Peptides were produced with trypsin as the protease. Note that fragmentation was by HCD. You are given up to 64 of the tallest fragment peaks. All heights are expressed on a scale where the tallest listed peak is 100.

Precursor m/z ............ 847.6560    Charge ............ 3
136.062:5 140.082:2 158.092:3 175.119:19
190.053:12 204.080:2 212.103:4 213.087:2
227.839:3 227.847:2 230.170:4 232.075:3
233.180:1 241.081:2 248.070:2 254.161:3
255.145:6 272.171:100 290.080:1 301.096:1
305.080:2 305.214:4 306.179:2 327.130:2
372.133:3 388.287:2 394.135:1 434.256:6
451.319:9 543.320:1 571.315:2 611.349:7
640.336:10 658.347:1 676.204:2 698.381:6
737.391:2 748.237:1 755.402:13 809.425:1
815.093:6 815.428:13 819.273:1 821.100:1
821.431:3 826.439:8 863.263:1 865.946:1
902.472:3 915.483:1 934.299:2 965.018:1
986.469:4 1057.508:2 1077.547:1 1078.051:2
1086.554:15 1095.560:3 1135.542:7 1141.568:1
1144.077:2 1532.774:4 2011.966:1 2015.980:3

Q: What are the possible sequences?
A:
1) [+42.0106]-M[+15.9949]DPNC[+57.0215]SC[+57.0215]EAGGSC[+57.0215]AC[+57.0215]AGSC[+57.0215]K[+304.2071] - very strong, 99%

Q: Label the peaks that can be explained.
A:
451.32	y1
611.35	y2
306.18	y2(2+)
698.38	y3
755.40	y4
826.44	y5
986.47	y6
1057.51	y7
190.05	b1
305.08	b2
676.20	b5
737.39	y4-H2O
241.08	b2-CH4SO
327.13	int DPN
372.13	int PNC[+57.0215]
748.24	int PNC[+57.0215]SC[+57.0215]E
305.21	whole tag